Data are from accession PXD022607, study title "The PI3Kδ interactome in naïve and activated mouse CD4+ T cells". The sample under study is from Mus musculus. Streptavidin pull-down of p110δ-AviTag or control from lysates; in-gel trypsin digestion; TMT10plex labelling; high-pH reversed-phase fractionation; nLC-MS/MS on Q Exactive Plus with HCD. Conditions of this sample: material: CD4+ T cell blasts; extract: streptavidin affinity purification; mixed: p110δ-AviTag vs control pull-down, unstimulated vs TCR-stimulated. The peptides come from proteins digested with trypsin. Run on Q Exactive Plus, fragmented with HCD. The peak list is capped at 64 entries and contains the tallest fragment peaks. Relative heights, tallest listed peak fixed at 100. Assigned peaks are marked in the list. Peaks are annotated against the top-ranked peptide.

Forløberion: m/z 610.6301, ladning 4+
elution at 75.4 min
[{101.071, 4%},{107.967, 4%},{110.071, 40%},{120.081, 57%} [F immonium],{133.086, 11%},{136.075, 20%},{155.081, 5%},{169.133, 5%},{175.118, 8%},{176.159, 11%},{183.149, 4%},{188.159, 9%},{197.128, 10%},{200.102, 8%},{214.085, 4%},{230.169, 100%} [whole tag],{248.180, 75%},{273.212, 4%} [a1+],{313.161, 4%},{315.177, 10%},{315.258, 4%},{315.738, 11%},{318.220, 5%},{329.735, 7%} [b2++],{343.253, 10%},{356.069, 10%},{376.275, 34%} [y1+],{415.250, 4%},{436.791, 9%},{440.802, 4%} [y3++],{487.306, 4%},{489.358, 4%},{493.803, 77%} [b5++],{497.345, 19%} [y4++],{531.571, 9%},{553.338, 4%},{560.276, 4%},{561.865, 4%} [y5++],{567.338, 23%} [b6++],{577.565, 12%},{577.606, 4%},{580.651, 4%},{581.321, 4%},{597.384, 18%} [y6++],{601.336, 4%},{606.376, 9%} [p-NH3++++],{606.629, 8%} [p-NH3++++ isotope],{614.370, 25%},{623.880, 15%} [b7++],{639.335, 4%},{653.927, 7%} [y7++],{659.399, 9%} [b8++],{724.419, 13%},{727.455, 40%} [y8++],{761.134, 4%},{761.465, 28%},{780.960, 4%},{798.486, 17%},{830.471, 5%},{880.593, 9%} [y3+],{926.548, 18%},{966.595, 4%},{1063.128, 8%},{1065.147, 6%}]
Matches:
* (+229.16)-AK(+229.16)VNDFLAEIFK(+229.16)K(+229.16): 99%
Formula: C104[13C]16H195N21[15N]4O27
Precursor mass error: -6.5 ppm
Intensity explained: 48%
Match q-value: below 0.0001
Source protein: Cytoskeleton-associated protein 5 (Ckap5, A2AGT5)
Residues: 1827-1839
Organism: Mus musculus
Order not shown by the fragments: A1-K2, V3-D5, F11-K12